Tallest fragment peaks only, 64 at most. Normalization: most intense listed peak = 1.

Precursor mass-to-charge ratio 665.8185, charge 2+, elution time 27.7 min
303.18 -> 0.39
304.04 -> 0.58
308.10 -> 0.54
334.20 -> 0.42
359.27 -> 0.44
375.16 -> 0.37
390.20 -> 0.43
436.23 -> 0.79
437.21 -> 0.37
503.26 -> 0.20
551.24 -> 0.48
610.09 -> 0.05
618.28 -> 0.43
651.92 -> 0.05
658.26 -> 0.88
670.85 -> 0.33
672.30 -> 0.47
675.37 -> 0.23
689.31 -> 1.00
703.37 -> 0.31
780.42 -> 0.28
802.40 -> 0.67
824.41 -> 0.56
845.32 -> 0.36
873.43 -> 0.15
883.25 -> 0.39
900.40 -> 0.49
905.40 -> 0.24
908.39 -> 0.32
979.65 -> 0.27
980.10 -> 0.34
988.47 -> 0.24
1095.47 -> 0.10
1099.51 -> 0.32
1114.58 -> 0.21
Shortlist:
1. AADEAAEVAEAAGR [moderate]
2. GSPTDAEGSPGLSR [very low]
Neutral mass: 1329.622 Da
Interpreted peaks for the leading candidate:
| m/z | ion |
|---|---|
| 658.26 | b7 |
| 802.40 | y8 |
| 303.18 | y3 |
| 1099.51 | b12 |
| 503.26 | y5 |
| 873.43 | y9 |

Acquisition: The sample was taken from Chlamydomonas reinhardtii. Sample conditions: material: purified mitochondria; extract: immunoprecipitation eluate. For digestion, trypsin was used. The instrument was Q Exactive.